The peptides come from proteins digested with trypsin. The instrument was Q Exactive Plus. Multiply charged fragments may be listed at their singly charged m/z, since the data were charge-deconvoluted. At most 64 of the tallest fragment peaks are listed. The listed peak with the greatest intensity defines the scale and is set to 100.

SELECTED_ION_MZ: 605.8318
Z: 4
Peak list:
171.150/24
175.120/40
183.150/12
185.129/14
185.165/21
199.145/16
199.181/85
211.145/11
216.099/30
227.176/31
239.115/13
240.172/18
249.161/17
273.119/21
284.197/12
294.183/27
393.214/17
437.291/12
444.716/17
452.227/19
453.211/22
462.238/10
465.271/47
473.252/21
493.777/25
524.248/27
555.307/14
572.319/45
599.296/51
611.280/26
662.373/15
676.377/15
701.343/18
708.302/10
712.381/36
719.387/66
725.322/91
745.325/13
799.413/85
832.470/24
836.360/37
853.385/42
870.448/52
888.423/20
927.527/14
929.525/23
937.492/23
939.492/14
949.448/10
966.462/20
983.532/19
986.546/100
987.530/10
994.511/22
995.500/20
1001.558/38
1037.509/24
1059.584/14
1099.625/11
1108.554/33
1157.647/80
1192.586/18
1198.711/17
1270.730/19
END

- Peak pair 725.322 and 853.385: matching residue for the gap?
  The gap comes to 128.063. The residue that fits is glutamine (Q), residue mass 128.059.

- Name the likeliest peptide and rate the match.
  VVLVHGNGPQVGLLALQNSAYDR
Estimated confidence: 0.99

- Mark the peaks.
  725.322 y6+, 1157.647 b12+, 853.385 y7+, 175.120 y1+, 1001.558 b10+, 836.360 y7-NH3+, 524.248 y4+, 611.280 y5+, 171.150 a2+, 1037.509 y9+, 453.211 y3+, 273.119 y2-NH3+, 966.462 y8+, 1270.730 b13+, 199.145 b2+, 284.197 GLL internal, 708.302 y6-NH3+, 949.448 y8-NH3+

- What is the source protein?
  Carbamate kinase (arcC, A0A7H8U9L9), residues 48 to 70.

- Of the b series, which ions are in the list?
  b2, b10, b12 and b13.

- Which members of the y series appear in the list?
  y1, y3, y4, y5, y6, y7, y8 and y9.

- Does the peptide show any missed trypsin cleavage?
  No.